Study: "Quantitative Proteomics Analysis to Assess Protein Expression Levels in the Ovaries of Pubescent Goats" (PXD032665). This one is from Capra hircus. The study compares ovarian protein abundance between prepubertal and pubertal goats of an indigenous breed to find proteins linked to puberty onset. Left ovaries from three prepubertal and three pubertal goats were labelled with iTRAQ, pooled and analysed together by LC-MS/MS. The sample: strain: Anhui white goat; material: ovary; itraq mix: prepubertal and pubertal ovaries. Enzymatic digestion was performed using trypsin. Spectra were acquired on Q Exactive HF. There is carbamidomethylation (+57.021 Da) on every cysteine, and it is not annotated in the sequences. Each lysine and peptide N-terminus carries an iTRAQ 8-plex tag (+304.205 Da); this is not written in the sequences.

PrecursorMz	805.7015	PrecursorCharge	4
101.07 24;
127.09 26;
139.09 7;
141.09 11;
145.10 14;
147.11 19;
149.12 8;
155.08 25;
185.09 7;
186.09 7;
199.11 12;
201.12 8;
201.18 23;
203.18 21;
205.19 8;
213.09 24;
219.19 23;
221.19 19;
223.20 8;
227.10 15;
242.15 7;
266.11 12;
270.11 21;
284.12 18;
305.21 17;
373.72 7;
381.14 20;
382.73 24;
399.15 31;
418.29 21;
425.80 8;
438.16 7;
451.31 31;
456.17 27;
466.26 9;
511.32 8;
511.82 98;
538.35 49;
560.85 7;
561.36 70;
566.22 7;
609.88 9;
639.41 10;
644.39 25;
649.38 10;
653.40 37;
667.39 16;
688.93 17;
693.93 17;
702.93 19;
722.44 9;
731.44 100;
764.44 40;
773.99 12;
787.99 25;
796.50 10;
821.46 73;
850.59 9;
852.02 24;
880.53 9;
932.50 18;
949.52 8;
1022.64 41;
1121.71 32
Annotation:
- y1 +K, 451.31
- y2 +S, 538.35
- y3 +E, 667.39
- y4 +P, 764.44
- y4(2+), 382.73
- y5 +G, 821.46
- y6 +Q, 949.52
- b1 +I, 418.29
- b2 +K, 850.59
- b2(2+), 425.80
- b4 +GD, 1022.64
- b4(2+), 511.82
- b5 +V, 1121.71
- b5(2+), 561.36
- b6(2+) +P, 609.88
- b7(2+) +S, 653.40
- b8(2+) +V, 702.93
- b9(2+) +G, 731.44
- b10(2+) +L, 787.99
- b11(2+) +Q, 852.02
- b12(2+) +G, 880.53
- y3-H2O, 649.38
- y4-H2O(2+), 373.72
- y6-NH3, 932.50
- y6-H2O(2+), 466.26
- b7-H2O(2+), 644.39
- b8-H2O(2+), 693.93
- b9-H2O(2+), 722.44
- GP-CO internal, 127.09
- GP internal, 155.08
- PS internal, 185.09
- QG internal, 186.09
- PE-CO internal, 199.11
- PD internal, 213.09
- PE internal, 227.10
- LQ internal, 242.15
- GPD internal, 270.11
- PDA internal, 284.12
- PDAD internal, 399.15
- immonium Q, 101.07
Match: IKGDVPSVGLQGPDADLQGPESK - almost certain
Modifications: only the fixed ones
Monoisotopic mass: 3218.7915 Da
Error: -4.5 ppm
Residues the ladder does not order: G3-D4, P13-L17